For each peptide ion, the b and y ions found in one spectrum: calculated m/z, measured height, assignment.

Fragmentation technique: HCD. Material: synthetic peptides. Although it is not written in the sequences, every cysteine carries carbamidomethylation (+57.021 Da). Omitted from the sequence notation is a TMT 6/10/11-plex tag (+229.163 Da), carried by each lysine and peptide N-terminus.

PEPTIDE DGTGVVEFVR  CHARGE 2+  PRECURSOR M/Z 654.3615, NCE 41
175.119,1.00 <y1>;
274.187,0.07 <y2>;
345.197,0.32 <b1>;
402.219,0.07 <b2>;
421.256,0.37 <y3>;
503.266,0.11 <b3>;
550.298,0.06 <y4>;
560.288,0.65 <b4>;
649.367,0.09 <y5>;
659.356,0.94 <b5>;
758.425,0.47 <b6>;
805.457,0.10 <y7>;
887.467,0.61 <b7>;
906.504,0.05 <y8>;
963.526,0.71 <y9>;
1034.536,0.08 <b8>

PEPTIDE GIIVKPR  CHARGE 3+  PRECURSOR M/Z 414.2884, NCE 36
175.119,0.69 <y1>;
272.172,0.29 <y2>;
287.192,0.15 <b1>;
315.218,0.08 <y3^2>;
364.753,0.05 <y4^2>;
400.276,1.00 <b2>;
421.295,0.16 <y5^2>;
477.837,0.11 <y6^2>;
485.347,0.92 <b5^2>;
513.360,0.81 <b3>;
612.428,0.33 <b4>;
728.498,0.19 <y4>;
841.582,0.13 <y5>

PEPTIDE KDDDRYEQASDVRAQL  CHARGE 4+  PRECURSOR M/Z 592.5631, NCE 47
132.102,0.12 <y1>;
260.160,0.03 <y2>;
294.218,0.06 <b1^2>;
331.198,0.03 <y3>;
351.731,0.34 <b2^2>;
363.542,0.11 <b5^3>;
409.245,0.50 <b3^2>;
417.896,0.02 <b6^3>;
460.910,0.13 <b7^3>;
466.758,0.62 <b4^2>;
487.299,0.09 <y4>;
494.265,0.12 <y9^2>;
503.596,0.12 <b8^3>;
527.275,0.07 <b9^3>;
544.809,0.04 <b5^2>;
556.286,0.05 <b10^3>;
586.367,1.00 <y5>;
594.628,0.46 <b11^3>;
627.651,0.02 <b12^3>;
640.318,0.04 <y11^2>;
690.862,0.07 <b7^2>;
701.394,0.06 <y6>;
702.455,0.02 <b2>;
703.364,0.02 <b14^3>;
718.368,0.03 <y12^2>;
754.891,0.04 <b8^2>;
775.882,0.03 <y13^2>;
788.426,0.10 <y7>;
817.482,0.04 <b3>;
859.463,0.09 <y8>;
891.439,0.11 <b11^2>;
932.509,0.06 <b4>;
987.522,0.04 <y9>;
1116.564,0.02 <y10>;
1279.628,0.02 <y11>

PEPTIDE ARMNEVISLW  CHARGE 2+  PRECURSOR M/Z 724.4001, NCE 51
205.097,0.35 <y1>;
301.207,0.30 <b1>;
318.181,0.04 <y2>;
416.221,1.00 <b5^2>;
457.308,0.18 <b2>;
465.755,0.11 <b6^2>;
588.349,0.09 <b3>;
702.392,0.35 <b4>;
831.434,0.98 <b5>;
930.503,0.17 <b6>